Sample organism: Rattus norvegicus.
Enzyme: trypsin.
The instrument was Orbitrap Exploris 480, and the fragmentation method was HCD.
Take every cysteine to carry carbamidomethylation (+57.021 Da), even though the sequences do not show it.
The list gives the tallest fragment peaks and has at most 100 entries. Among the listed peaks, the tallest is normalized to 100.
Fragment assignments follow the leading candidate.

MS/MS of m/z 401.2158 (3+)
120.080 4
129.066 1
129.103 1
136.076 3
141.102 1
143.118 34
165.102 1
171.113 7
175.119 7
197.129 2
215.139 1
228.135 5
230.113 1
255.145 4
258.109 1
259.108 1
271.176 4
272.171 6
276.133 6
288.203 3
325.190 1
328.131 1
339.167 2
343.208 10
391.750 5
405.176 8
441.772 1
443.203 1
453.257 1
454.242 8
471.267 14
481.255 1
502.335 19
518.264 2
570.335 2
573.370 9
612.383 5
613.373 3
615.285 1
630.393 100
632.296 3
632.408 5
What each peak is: {"y1": 175.119, "y2": 272.171, "y3": 343.208, "y4": 471.267, "y5": 570.335, "b2": 276.133, "b3": 405.176, "b4": 518.264, "y2-17": 255.145, "y4-18": 453.257, "y4-17": 454.242, "b2-17": 259.108, "Imm-F": 120.080}
Leading candidate: FQELNVQAPR
Estimated confidence: confident
Other candidates: none in contention
Formula: C53H84N16O16; Bonds covered: 8 of 9; Species: Rattus norvegicus; Precursor neutral mass: 1200.626 Da
Looks chimeric with: GLGATLLR (2+), giving b2 171.113, b3 228.135, y2 288.203, y4 502.335, y5 573.370, y6 630.393